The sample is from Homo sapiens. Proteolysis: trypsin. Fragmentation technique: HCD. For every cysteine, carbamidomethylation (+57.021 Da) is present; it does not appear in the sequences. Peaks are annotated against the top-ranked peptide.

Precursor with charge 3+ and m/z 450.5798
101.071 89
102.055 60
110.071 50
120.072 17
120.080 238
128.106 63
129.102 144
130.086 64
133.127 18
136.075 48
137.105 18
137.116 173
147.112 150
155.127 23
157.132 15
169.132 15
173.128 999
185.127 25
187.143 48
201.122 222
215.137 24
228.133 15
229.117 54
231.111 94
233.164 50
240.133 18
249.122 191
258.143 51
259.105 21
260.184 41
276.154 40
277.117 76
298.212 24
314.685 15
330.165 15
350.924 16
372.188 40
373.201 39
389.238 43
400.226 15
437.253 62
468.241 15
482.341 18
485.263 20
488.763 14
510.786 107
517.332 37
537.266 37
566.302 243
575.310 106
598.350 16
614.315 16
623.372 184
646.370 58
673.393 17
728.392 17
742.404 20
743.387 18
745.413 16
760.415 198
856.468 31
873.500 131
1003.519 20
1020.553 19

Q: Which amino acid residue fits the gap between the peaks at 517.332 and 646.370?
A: The gap amounts to 129.038; the matching residue is glutamate (E) at residue mass 129.043.

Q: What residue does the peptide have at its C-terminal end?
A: Lysine, symbol K.

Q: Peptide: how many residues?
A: The peptide is 11 residues long.

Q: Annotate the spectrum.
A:
102.055	Imm-E
120.080	Imm-F
129.102	y1-H2O
130.086	y1-NH3
147.112	y1
173.128	a2
201.122	b2
228.133	int(LN)
229.117	int(VE)
249.122	int(EF-CO)
258.143	y2-H2O
259.105	int(EF-H2O)
276.154	y2
277.117	int(EF)
314.685	y5-H2O++
330.165	b3
372.188	int(NEK)
389.238	y3
437.253	y7++
510.786	y8++
517.332	y4
566.302	y9-H2O++
575.310	y9++
646.370	y5
742.404	y6-H2O
743.387	y6-NH3
760.415	y6
856.468	y7-NH3
873.500	y7

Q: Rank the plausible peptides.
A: TVEFLNEKLEK
Match confidence: 99%